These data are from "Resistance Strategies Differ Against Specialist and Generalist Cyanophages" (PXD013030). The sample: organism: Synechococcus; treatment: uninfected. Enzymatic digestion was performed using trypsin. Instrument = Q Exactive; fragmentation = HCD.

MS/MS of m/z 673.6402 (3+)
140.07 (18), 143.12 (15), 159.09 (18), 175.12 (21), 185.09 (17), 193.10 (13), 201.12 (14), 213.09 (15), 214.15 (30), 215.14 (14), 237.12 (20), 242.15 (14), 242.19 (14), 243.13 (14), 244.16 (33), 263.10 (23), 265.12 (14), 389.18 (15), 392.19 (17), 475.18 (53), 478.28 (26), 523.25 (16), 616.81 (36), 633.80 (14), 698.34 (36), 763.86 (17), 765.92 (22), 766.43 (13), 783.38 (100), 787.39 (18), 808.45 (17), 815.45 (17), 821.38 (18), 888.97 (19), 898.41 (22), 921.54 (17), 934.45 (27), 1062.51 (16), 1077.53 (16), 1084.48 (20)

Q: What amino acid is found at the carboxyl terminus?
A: Lysine (K)

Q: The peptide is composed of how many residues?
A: Its length is 17 residues.

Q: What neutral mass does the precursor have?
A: Computed: 2017.899 Da. Method: (m/z − 1.00728) × 3.

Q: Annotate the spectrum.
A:
mz,ion
244.16,y2
478.28,y4
787.39,y7
934.45,y8
1062.51,y9
616.81,y11^2+
698.34,y12^2+
763.86,y13^2+
821.38,y14^2+
523.25,y9-NH3^2+
213.09,b2-H2O
475.18,b4-H2O

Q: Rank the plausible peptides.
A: ETFDMYGIQFDGHPHPK
Posterior probability: 0.99
Could also be: none close

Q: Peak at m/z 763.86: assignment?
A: At m/z 763.86: y13^2+, corresponding to the last 13 residues (MYGIQFDGHPHPK), charge 2+.